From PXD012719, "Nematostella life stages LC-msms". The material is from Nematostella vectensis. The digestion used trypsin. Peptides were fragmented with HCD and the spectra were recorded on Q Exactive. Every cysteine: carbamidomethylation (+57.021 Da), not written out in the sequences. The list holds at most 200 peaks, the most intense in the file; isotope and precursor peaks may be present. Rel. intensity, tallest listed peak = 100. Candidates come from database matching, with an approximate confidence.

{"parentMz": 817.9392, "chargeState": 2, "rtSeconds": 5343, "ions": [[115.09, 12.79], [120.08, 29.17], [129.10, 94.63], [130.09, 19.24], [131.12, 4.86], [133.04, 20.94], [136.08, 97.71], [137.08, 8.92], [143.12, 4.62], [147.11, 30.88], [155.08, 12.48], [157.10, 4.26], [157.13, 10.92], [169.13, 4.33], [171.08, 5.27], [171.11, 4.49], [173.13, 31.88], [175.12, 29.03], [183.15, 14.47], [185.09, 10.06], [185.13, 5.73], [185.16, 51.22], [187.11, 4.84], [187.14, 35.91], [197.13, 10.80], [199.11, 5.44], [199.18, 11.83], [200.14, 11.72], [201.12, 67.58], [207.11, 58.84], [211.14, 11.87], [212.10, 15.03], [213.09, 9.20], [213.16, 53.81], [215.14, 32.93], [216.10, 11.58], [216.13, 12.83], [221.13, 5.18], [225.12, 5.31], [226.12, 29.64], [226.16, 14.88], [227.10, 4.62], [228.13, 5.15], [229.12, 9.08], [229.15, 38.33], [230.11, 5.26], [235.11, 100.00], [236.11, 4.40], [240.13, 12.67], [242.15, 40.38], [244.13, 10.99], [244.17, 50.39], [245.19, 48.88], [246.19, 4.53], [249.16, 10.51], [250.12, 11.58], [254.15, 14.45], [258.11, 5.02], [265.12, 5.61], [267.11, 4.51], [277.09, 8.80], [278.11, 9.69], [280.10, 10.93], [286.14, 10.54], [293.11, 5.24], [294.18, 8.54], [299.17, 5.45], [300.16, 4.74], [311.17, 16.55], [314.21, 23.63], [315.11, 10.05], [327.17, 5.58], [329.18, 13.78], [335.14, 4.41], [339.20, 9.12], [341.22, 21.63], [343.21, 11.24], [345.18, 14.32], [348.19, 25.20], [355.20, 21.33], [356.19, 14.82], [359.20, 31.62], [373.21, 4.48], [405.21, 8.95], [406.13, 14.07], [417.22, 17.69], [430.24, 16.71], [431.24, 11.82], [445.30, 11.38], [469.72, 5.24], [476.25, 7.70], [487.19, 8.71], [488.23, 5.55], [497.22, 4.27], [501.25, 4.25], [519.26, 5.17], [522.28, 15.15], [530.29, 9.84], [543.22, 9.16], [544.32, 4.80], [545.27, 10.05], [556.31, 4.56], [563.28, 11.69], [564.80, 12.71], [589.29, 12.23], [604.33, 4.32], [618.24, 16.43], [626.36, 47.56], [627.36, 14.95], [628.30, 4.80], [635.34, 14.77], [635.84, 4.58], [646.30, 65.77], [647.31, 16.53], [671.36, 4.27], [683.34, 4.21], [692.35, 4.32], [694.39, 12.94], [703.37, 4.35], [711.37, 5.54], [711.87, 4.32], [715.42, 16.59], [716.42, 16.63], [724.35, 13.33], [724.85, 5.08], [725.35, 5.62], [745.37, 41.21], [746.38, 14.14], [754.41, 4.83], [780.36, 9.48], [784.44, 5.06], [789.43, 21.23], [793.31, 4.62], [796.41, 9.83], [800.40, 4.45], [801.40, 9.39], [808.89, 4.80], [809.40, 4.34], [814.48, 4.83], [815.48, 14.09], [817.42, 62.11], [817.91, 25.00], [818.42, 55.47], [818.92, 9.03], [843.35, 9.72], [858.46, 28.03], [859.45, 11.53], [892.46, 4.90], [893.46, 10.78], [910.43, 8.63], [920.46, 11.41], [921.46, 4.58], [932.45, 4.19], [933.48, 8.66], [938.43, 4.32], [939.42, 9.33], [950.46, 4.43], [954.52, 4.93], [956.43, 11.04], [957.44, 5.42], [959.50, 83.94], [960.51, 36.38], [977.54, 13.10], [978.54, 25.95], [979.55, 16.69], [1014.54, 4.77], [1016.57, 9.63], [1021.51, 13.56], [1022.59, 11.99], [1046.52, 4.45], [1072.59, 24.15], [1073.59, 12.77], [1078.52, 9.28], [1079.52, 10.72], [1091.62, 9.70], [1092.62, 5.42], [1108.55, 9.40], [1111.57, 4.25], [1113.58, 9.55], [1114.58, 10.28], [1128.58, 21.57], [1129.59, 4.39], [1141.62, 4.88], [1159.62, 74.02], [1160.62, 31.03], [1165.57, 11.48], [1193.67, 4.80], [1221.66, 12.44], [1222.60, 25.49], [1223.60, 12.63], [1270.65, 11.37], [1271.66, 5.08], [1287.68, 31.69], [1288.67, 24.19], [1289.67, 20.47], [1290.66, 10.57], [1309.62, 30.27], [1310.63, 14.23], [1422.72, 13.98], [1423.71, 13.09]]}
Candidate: AYIQSITLVGTDEPK
Reliability: 99%
PTMs: none; Monoisotopic mass: 1633.8563 Da; Share of listed intensity explained: 35%; From protein: MRH domain-containing protein (NEMVEDRAFT_v1g244980, A7SFU0); Location: 247-261; Organism: Nematostella vectensis
Assigned peaks: 129.10 [y1-H2O] | 130.09 [y1-NH3] | 136.08 [Imm-Y] | 137.08 [Imm-Y 13C] | 147.11 [y1] | 207.11 [a2] | 226.16 [y2-H2O] | 235.11 [b2] | 236.11 [b2 13C] | 244.17 [y2] | 311.17 [IQS-H2O internal] | 314.21 [TLV internal] | 329.18 [IQS internal] | 348.19 [b3] | 355.20 [y3-H2O] | 373.21 [y3] | 405.21 [YIQ internal] | 476.25 [b4] | 488.23 [y4] | 545.27 [b5-H2O] | 563.28 [b5] | 589.29 [y5] | 635.34 [y12-H2O^2+] | 635.84 [y12-H2O^2+ 13C] | 646.30 [y6] | 647.31 [y6 13C] | 745.37 [y7] | 746.38 [y7 13C] | 858.46 [y8] | 959.50 [y9] | 960.51 [y9 13C] | 1072.59 [y10] | 1073.59 [y10 13C] | 1159.62 [y11] | 1160.62 [y11 13C] | 1270.65 [y12-NH3] | 1271.66 [y12-NH3 13C] | 1287.68 [y12]